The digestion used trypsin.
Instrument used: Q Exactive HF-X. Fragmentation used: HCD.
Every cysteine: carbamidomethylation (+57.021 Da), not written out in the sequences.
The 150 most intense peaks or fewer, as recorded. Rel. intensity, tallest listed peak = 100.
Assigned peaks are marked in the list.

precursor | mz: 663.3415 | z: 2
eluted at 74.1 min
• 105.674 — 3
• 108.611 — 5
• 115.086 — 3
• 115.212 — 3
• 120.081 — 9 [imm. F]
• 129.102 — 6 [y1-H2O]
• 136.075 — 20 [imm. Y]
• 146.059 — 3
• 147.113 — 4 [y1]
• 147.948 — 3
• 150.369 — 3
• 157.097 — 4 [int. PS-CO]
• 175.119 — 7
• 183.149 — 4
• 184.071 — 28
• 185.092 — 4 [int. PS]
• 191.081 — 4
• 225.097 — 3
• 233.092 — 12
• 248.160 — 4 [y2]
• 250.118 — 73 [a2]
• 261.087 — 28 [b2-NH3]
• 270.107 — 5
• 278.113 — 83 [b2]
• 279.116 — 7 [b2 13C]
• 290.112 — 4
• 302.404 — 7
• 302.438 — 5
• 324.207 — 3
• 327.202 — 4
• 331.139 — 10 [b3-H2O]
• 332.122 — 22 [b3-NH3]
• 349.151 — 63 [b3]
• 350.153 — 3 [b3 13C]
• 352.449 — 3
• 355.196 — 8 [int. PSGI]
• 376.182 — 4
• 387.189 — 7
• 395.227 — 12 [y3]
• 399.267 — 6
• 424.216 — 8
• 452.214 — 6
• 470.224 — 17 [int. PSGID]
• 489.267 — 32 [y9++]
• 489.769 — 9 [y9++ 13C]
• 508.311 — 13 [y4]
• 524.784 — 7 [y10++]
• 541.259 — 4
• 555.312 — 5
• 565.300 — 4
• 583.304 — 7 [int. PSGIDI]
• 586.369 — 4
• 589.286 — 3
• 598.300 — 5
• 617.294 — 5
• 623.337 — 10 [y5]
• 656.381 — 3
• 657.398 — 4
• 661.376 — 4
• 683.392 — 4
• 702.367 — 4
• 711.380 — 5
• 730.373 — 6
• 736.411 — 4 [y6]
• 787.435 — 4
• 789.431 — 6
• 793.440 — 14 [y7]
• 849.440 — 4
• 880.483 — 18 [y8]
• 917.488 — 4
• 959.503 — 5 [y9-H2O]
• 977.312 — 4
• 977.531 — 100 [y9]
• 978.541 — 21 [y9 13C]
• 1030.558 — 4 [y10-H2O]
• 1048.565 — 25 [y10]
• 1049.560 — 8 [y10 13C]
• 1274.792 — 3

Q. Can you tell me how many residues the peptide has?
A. Number of residues: 12.

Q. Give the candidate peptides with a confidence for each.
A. NYAPSGIDIFTK - 0.99

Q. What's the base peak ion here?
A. Peak m/z 977.531 -> y9: the last 9 residues (PSGIDIFTK), charge 1+.